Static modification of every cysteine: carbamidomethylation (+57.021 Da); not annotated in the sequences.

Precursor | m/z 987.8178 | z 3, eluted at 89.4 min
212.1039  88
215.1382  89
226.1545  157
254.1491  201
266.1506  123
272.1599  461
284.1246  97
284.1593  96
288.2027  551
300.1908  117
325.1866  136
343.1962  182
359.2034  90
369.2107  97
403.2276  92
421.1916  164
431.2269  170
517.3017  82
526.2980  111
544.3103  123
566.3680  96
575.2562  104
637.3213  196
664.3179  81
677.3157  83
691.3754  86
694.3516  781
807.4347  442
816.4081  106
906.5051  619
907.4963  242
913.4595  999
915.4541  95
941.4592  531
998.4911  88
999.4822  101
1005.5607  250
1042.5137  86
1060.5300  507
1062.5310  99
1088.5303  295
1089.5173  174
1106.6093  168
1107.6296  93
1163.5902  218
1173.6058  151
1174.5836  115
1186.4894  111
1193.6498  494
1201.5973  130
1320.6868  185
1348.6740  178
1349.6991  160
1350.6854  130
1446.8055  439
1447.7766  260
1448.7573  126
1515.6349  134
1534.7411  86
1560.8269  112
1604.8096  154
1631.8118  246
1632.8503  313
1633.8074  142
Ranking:
  (carb)-FVMTAASCFQSQNPGVSTVVLGAYDLR | fair, 70%
  something unlisted | speculative, 30%
Measured neutral mass: 2960.432 Da
Fragment annotation: 694.3516 is y6 | 906.5051 is y8 | 288.2027 is y2 | 1193.6498 is y11 | 807.4347 is y7 | 1446.8055 is y14 | 1005.5607 is y9 | 254.1491 is int PGV | 637.3213 is y5 | 1106.6093 is y10 | 421.1916 is b3 | 1515.6349 is b13 | 300.1908 is int TVV | 1560.8269 is y15 | 1186.4894 is b10 | 575.2562 is b5-H2O | 403.2276 is y3 | 677.3157 is y6-NH3 | 664.3179 is b6

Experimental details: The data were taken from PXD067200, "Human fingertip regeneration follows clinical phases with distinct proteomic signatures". Origin (species): Homo sapiens. Recorded for this sample: material: wound fluid; clinical group: fingertip amputation wound; treatment: silicone finger cap. Protease: trypsin. The instrument used was Q Exactive HF.